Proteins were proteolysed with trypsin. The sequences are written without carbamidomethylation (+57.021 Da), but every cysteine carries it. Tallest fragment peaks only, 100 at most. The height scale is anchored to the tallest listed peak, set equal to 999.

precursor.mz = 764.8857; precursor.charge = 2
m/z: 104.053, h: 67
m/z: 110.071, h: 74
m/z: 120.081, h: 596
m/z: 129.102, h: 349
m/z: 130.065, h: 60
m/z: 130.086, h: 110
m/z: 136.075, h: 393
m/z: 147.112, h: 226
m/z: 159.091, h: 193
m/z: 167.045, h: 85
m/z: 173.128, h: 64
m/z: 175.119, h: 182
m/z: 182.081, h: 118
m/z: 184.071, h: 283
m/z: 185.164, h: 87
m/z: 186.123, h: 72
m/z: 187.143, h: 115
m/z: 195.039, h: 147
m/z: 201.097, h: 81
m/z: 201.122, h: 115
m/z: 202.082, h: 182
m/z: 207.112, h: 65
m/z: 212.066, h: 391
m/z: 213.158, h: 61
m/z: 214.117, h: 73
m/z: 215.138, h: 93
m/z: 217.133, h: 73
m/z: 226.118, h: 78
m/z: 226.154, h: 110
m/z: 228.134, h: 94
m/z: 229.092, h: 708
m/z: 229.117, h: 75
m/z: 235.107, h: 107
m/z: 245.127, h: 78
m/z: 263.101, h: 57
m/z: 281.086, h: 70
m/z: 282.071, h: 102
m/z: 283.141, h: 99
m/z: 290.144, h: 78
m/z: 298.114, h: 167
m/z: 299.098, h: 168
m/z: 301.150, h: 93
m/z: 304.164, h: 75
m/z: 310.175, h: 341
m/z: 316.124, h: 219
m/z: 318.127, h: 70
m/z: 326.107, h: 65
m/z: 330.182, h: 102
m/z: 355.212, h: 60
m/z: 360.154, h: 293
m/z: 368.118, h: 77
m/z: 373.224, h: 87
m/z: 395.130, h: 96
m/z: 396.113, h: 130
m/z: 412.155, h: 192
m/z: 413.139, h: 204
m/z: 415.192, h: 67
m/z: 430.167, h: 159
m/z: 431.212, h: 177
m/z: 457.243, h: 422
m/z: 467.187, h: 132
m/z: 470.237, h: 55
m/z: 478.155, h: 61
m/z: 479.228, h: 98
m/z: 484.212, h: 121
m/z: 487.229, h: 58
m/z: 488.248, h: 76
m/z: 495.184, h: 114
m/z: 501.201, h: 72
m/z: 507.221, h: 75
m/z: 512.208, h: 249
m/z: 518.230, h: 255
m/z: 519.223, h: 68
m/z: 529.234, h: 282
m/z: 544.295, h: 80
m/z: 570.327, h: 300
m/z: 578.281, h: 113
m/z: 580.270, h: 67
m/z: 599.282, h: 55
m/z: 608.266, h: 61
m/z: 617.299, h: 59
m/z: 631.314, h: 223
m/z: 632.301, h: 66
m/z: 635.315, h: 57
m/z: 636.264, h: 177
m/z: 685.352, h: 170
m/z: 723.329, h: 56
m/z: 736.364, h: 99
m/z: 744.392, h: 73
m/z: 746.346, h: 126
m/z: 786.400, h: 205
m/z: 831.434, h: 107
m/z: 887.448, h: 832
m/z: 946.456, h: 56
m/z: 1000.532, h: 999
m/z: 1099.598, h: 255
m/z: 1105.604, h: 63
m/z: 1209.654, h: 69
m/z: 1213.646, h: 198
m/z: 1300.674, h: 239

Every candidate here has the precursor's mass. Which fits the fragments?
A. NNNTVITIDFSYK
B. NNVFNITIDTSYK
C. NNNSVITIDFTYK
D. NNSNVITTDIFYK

Answer: D (NNSNVITTDIFYK). Series b and y, matched ions: 4 for A, 4 for B, 10 for C and 15 for D.

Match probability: 99%
Explained peaks: immonium F = 120.081 | y1-H2O = 129.102 | y1-NH3 = 130.086 | immonium Y = 136.075 | y1 = 147.112 | int. NS-H2O = 184.071 | int. VI-CO = 185.164 | int. NV-CO = 186.123 | int. IT-CO = 187.143 | a2 = 201.097 | int. DI-CO = 201.122 | int. NS = 202.082 | b2-NH3 = 212.066 | int. VI = 213.158 | int. NV = 214.117 | int. IT = 215.138 | b2 = 229.092 | int. DI = 229.117 | int. SNV-H2O = 283.141 | b3-H2O = 298.114 | b3-NH3 = 299.098 | int. SNV = 301.150 | y2 = 310.175 | b3 = 316.124 | int. TTD = 318.127 | b4-H2O = 412.155 | b4-NH3 = 413.139 | int. NSNV = 415.192 | b4 = 430.167 | int. ITTD = 431.212 | y3 = 457.243 | b5-NH3 = 512.208 | b5 = 529.234 | y4 = 570.327 | y5 = 685.352 | y6 = 786.400 | y7 = 887.448 | y8 = 1000.532 | y9 = 1099.598 | y10 = 1213.646 | y11 = 1300.674